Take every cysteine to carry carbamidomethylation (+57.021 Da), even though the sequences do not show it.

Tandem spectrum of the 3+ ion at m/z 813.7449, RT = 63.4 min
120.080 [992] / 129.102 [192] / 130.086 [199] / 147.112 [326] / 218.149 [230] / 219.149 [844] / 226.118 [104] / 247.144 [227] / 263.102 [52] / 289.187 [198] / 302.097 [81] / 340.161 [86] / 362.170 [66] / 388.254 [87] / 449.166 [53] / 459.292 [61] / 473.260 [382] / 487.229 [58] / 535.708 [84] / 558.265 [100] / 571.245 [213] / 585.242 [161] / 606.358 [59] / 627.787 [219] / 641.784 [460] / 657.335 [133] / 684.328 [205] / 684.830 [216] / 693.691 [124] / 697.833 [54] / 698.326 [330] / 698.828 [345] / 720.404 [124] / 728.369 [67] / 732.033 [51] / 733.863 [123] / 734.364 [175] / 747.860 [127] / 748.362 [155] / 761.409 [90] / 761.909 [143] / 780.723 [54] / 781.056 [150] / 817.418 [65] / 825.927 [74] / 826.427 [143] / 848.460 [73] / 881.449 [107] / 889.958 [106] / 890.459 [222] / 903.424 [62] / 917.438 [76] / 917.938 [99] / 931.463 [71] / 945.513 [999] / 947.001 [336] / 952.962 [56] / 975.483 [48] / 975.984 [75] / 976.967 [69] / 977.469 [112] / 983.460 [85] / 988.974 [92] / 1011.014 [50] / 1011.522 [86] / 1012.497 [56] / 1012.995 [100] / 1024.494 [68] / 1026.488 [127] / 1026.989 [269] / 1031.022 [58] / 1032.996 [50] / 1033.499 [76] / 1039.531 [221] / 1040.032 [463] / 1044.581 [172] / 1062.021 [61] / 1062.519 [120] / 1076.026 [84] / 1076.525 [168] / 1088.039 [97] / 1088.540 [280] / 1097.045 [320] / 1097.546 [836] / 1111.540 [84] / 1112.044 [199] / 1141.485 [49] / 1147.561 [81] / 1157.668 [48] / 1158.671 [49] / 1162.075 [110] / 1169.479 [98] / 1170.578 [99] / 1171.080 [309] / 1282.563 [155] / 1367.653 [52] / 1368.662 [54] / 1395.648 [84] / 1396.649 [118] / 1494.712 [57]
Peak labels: imm(F) = 120.080, y1-H2O = 129.102, y1-NH3 = 130.086, y1 = 147.112, y2 = 218.149, a2 = 219.149, internal-PQ = 226.118, b2 = 247.144, internal-FD = 263.102, y3 = 289.187, internal-DGE = 302.097, internal-PQN = 340.161, b3 = 362.170, y4 = 388.254, internal-FDGE = 449.166, y5 = 459.292, y9^2 = 473.260, internal-PQNF = 487.229, internal-PQNFA = 558.265, y6 = 606.358, internal-PQNFAV = 657.335, y7 = 720.404, y22^3 = 780.723, y16-NH3^2 = 817.418, y16^2 = 825.927, y16^2 iso1 = 826.427, y8 = 848.460, y17-NH3^2 = 881.449, y17^2 = 889.958, y17^2 iso1 = 890.459, y9 = 945.513, y19^2 = 1011.014, y19^2 iso1 = 1011.522, y20-NH3^2 = 1031.022, y20^2 = 1039.531, y20^2 iso1 = 1040.032, y10 = 1044.581, y21-H2O^2 = 1088.039, y21-NH3^2 = 1088.540, y21^2 = 1097.045, a11 = 1141.485, y11 = 1157.668, y11 iso1 = 1158.671, y22-NH3^2 = 1162.075, b11 = 1169.479, y22^2 = 1170.578, b12 = 1282.563, a13 = 1367.653, a13 iso1 = 1368.662, b13 = 1395.648, b13 iso1 = 1396.649, b14 = 1494.712
Peptide candidates:
1) VFDGELQEGGVLIVPQNFAVAAK, carrying a calcium ion in place of two protons (+37.947 Da) at an undetermined site	90%
Source protein: Glycinin G2 (GY2, P04405); Protein's organism: Glycine max

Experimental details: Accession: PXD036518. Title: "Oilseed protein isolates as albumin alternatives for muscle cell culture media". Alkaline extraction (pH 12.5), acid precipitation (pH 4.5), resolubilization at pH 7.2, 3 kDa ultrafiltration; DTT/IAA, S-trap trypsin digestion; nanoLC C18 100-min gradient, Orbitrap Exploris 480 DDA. Experimental condition: organism: Glycine max; material: soybean protein isolate; extract: alkaline extraction, acid precipitation, soluble at pH 7.2, ultrafiltration 3 kDa. Protease used: trypsin. Spectra were recorded on Orbitrap Exploris 480 using HCD fragmentation.